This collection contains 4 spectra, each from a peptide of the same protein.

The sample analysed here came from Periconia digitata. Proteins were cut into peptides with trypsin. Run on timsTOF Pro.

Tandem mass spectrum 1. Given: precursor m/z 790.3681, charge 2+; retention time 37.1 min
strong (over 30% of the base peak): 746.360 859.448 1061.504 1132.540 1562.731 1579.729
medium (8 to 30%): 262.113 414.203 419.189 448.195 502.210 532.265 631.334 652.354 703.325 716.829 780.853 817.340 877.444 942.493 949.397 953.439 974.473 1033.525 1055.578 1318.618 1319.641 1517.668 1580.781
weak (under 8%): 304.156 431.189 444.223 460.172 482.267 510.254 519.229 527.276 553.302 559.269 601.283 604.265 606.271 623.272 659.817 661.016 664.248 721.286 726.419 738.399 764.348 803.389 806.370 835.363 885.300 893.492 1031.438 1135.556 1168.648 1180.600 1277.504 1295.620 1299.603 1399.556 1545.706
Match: FNWASDIDVLDER
Reliability: near certain
Could also be: none in contention
Fragment matches:
mz,ion
1061.50,y9
1579.73,prec
746.36,y6
1132.54,y10
859.45,y7
974.47,y8
448.20,b3
716.83,y12(2+)
502.21,b4-NH3
419.19,y3
631.33,y5
262.11,b2
532.27,y4
817.34,b7-NH3
1318.62,y11
949.40,b8
721.29,b6
659.82,y11(2+)
519.23,b4
304.16,y2
606.27,b5
1031.44,b9-NH3

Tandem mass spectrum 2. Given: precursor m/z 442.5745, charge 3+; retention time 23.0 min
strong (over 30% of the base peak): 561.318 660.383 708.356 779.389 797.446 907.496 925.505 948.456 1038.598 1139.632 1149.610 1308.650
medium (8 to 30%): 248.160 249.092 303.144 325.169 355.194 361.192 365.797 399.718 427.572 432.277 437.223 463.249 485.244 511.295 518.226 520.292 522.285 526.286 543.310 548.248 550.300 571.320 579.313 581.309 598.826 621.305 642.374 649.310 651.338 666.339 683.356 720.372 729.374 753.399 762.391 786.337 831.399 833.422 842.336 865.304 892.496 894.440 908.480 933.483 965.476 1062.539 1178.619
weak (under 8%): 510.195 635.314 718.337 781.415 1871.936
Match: WTLQHVEAITK
Reliability: near certain
Could also be: none in contention
Fragment matches:
mz,ion
1139.63,y10
948.46,b8-NH3
797.45,y7
561.32,y5
907.50,y8-H2O
660.38,y6
1038.60,y9
925.51,y8
543.31,y5-H2O
463.25,y8(2+)
432.28,y4
965.48,b8
649.31,b5-NH3
908.48,y8-NH3
581.31,b10-H2O(2+)
642.37,y6-H2O
894.44,b7
666.34,b5
248.16,y2

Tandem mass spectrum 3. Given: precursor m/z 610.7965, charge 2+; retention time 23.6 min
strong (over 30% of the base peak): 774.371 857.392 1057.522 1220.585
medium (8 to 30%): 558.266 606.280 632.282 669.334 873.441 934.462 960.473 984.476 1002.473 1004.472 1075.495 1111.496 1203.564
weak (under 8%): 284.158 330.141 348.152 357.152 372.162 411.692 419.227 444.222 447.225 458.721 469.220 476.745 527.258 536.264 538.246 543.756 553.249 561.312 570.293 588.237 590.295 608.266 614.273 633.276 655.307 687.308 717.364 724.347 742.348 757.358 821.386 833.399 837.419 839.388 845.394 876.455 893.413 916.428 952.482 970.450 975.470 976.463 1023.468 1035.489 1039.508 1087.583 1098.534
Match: YPSVPAHYSIS
Reliability: near certain
Could also be: none in contention
Fragment matches:
mz,ion
1220.59,prec
774.37,y7
1057.52,y10
960.47,y9
1002.47,b9
606.28,y5
558.27,b10(2+)
669.33,internal PAHYSI
873.44,y8
419.23,a4
447.23,b4
469.22,y4
348.15,b3
1039.51,y10-H2O
284.16,internal PSV
330.14,b3-H2O
372.16,internal AHY

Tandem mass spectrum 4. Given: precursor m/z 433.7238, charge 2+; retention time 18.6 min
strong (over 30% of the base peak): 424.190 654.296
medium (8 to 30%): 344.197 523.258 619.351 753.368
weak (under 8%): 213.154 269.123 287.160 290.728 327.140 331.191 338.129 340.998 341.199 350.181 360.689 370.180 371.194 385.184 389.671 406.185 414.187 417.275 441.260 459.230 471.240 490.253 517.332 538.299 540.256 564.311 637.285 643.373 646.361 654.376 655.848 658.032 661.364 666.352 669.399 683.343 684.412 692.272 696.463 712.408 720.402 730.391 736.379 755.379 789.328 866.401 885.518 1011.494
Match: LVMVPGGGH
Reliability: near certain
Could also be: none in contention
Fragment matches:
mz,ion
424.19,y5
654.30,y7
523.26,y6
753.37,y8
344.20,b3
327.14,y4
213.15,b2
269.12,internal PGGG
385.18,internal MVPG

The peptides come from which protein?
Carboxylic ester hydrolase (PDIGIT_LOCUS9791, A0A9W4UKR8).

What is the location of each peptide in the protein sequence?
FNWASDIDVLDER (366-378), WTLQHVEAITK (415-425), LVMVPGGGH (442-450), YPSVPAHYSIS (458-468).

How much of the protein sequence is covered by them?
Of the 524 residues in the protein, the peptides cover 44, or 8%.